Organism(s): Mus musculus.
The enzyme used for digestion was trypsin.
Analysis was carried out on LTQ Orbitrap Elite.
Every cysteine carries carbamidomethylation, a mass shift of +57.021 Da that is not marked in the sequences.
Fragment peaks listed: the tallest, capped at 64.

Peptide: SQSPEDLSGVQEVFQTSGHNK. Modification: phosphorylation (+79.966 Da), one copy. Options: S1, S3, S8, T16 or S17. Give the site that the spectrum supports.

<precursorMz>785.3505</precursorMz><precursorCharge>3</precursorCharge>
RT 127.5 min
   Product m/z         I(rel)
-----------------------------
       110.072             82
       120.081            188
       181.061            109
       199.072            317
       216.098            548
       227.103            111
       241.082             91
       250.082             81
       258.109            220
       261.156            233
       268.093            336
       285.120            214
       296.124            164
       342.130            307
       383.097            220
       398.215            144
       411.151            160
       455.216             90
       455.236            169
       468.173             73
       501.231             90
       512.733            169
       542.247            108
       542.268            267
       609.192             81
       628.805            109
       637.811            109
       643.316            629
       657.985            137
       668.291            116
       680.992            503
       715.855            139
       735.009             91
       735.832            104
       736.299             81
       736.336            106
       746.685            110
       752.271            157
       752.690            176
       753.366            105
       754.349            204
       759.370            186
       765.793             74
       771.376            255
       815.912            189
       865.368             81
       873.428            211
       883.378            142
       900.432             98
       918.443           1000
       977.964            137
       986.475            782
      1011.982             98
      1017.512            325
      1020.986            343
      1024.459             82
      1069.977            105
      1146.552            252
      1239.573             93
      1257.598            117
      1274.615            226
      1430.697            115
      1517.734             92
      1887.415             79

Judged by b2 at 216.098 and y19++ at 1069.977, the fit is to S3 and not to S1. When tested against b3 at 383.097, y16++ at 873.428 and y18++ at 986.475, the placement at S3 holds and the placement at S8 does not. It is S3, and not T16, that fits y6 at 643.316, y8 at 918.443 and y18++ at 986.475. Position of the modification: S3. Written out: SQS[Phospho]PEDLSGVQEVFQTSGHNK.

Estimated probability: 99%
Fragment assignments: 261.156 [y2] | 398.215 [y3] | 455.236 [y4] | 542.268 [y5] | 643.316 [y6] | 771.376 [y7] | 918.443 [y8] | 1017.512 [y9] | 1146.552 [y10] | 1274.615 [y11] | 637.811 [y11++] | 1430.697 [y13] | 715.855 [y13++] | 1517.734 [y14] | 759.370 [y14++] | 815.912 [y15++] | 873.428 [y16++] | 986.475 [y18++] | 657.985 [y18+++] | 1069.977 [y19++] | 216.098 [b2] | 383.097 [b3] | 609.192 [b5] | 753.366 [y7-H2O] | 754.349 [y7-NH3] | 900.432 [y8-H2O] | 1257.598 [y11-NH3] | 628.805 [y11-H2O++] | 977.964 [y18-NH3++] | 1020.986 [y19-H3PO4++] | 199.072 [b2-NH3] | 285.120 [b3-H3PO4] | 883.378 [b9-H3PO4] | 752.690 [precursor-H3PO4+++] | 227.103 [int PE] | 258.109 [int QE] | 342.130 [int PED] | 455.216 [int PEDL] | 542.247 [int PEDLS] | 110.072 [imm(H)] | 120.081 [imm(F)]